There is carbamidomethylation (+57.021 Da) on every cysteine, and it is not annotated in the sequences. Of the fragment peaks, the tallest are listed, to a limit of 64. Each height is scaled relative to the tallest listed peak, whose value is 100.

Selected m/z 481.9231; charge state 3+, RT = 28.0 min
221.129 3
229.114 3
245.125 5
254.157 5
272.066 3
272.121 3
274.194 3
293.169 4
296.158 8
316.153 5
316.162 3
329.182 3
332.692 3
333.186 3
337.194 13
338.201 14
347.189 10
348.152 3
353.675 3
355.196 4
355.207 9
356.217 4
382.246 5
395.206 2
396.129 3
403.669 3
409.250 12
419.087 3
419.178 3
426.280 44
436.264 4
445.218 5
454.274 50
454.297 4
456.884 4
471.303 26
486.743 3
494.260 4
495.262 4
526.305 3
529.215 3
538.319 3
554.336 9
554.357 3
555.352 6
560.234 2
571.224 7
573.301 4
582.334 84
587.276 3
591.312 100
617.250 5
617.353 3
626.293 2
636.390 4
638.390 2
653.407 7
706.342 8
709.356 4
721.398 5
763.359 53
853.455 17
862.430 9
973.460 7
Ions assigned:
- 347.189: y3
- 494.260: y4
- 591.312: y5
- 296.158: y5^2
- 706.342: y6
- 353.675: y6^2
- 763.359: y7
- 862.430: y8
- 254.157: b2
- 355.207: b3
- 454.274: b4
- 582.334: b5
- 853.455: b8
- 329.182: y3-H2O
- 573.301: y5-H2O
- 973.460: y9-NH3
- 486.743: y9-H2O^2
- 337.194: b3-H2O
- 436.264: b4-H2O
- 332.692: b6-NH3^2
- 721.398: b7-NH3
- 426.280: a4
- 554.336: a5
- 272.121: internal VGD
- 316.162: internal PFA
- 348.152: internal FAE
Possible identities: {"RPTVQVGDPFAEK": 0.99}
Chemical formula: C64H102N18O20
Monoisotopic mass: 1442.7518 Da
Error: -3.0 ppm
Bonds covered: 9 of 12
Taxon: Caulobacter vibrioides
Stretches of unproven order: R1-P2, A11-K13

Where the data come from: The sample material stems from Caulobacter vibrioides NA1000. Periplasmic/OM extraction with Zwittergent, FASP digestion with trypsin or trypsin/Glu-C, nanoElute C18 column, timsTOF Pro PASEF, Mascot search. Sample details: strain: NA1000; medium: PYE. Enzymatic digestion was performed using trypsin. The experiment used timsTOF Pro as its mass spectrometer.